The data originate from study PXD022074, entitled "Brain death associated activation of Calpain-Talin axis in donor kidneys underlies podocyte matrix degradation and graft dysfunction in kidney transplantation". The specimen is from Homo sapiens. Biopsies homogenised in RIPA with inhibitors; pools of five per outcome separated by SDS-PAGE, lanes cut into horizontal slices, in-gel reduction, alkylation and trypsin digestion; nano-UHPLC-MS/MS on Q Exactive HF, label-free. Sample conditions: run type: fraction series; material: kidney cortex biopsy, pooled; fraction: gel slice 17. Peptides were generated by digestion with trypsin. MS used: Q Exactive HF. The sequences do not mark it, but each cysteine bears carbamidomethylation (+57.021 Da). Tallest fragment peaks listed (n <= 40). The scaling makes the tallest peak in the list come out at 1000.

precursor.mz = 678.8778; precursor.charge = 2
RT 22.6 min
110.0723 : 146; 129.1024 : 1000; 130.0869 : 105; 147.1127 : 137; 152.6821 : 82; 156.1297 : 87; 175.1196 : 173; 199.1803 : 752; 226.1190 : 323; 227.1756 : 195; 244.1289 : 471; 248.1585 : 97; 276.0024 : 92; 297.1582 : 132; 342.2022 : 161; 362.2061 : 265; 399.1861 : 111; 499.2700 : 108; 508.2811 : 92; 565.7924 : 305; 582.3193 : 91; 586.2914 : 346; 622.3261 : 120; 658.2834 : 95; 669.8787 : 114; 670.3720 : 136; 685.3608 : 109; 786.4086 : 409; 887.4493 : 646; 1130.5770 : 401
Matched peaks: imm(H) 110.0723; y_1-H2O 129.1024; y_1-NH3 130.0869; y_1 147.1127; a_2 199.1803; b_2 227.1756; int DK 244.1289; y_2 248.1585; b_3 342.2022; y_3 362.2061; y_4 499.2700; y_9++ 508.2811; y_10++ 565.7924; y_5 586.2914; y_11++ 622.3261; precursor-H2O++ 669.8787; precursor-NH3++ 670.3720; y_6 685.3608; y_7 786.4086; y_8 887.4493; y_10 1130.5770
Sequence: LLDKTTVSHNTK
Confidence: 99%
Lower-ranked matches: none close
Mods: none
Molecular formula: C58H101N17O20
Intensity explained: 84%
Cleavages seen: 11 of 11
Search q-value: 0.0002
From protein: NADH-cytochrome b5 reductase 1 (CYB5R1, Q9UHQ9)
Location: 51-62
Protein's organism: Homo sapiens
Residues the ladder does not order: none